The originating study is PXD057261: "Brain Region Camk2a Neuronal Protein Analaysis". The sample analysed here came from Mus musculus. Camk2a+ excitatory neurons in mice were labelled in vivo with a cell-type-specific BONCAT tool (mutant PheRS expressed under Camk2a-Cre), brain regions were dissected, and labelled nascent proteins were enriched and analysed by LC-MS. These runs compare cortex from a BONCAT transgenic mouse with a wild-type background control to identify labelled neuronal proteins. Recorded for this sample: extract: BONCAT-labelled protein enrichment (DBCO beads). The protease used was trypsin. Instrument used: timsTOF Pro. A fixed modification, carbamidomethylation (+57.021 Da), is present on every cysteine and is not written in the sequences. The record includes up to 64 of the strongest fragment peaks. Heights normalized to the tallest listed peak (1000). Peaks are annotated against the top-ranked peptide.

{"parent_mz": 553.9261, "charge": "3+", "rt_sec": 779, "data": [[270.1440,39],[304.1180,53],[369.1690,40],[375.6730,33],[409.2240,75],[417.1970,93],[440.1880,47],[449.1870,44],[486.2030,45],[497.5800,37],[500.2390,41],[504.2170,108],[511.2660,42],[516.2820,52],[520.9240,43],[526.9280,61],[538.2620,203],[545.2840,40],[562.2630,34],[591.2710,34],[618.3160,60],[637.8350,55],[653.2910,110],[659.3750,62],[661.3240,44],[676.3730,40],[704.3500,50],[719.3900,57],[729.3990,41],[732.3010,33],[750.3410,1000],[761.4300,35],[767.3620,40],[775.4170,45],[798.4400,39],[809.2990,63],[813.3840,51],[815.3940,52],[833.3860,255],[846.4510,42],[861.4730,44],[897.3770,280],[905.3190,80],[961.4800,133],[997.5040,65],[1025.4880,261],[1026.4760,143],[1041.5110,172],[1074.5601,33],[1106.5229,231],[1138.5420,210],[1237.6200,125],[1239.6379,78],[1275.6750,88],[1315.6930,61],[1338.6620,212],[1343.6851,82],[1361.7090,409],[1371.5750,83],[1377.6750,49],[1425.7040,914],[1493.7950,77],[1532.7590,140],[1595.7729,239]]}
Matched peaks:
y3 +SFR: 409.2240
y4 +E: 538.2620
y5 +D: 653.2910
y6 +P: 750.3410
y6++: 375.6730
y7 +M[Oxidation]: 897.3770
y7++: 449.1870
y8 +K: 1025.4880
y9 +I: 1138.5420
y10 +V: 1237.6200
y11 +T: 1338.6620
y12 +S: 1425.7040
y7-H2O++: 440.1880
y8-CH4SO: 961.4800
y9-CH4SO: 1074.5601
y11-NH3++: 661.3240
y12-CH4SO: 1361.7090
y12-H2O++: 704.3500
b5-H2O: 504.2170
Likeliest peptide: SM[Oxidation]STVIKM[Oxidation]PDESFR [very strong, 99%]
PTMs: oxidation on M2 and oxidation on M8 | Calculated monoisotopic mass: 1658.7644 Da | Mass error: -4.8 ppm | Cleavages seen: 10 of 13 | Protein match: Plasma membrane calcium-transporting ATPase 2 (Atp2b2, Q9R0K7) | Organism: Mus musculus | Observed mass: 1658.756 Da